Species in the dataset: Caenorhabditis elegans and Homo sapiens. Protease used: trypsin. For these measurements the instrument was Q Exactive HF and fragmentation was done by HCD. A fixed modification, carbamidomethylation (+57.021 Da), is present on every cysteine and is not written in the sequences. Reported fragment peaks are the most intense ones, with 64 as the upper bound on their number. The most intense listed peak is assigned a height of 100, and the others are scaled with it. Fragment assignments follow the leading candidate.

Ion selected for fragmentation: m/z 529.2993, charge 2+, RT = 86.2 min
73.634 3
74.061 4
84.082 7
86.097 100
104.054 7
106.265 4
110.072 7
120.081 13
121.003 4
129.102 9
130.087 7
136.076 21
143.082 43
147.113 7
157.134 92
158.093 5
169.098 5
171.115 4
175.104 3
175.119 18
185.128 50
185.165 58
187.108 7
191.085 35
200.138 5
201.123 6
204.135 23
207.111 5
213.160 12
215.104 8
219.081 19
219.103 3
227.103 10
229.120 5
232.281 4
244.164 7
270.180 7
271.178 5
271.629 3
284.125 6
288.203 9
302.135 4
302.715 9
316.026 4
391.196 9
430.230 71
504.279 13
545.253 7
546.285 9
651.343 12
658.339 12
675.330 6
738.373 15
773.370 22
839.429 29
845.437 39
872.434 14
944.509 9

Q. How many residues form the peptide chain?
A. The peptide is 9 residues long.

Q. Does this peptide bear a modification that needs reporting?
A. No reportable modification.

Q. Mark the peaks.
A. 175.12 -> y1, 288.20 -> y2, 546.29 -> y4, 675.33 -> y5, 845.44 -> y7, 944.51 -> y8, 213.16 -> b2, 270.18 -> b3, 158.09 -> y1-NH3, 271.18 -> y2-NH3, 185.17 -> a2, 86.10 -> immonium L/I

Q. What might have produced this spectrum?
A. IVGLEEEIR
Confidence in the match: 0.99
Probable co-eluting peptide: SMTSFLSER (2+, m/z 529.25): 219.08 -> b2, 391.20 -> y3, 504.28 -> y4, 651.34 -> y5, 738.37 -> y6, 839.43 -> y7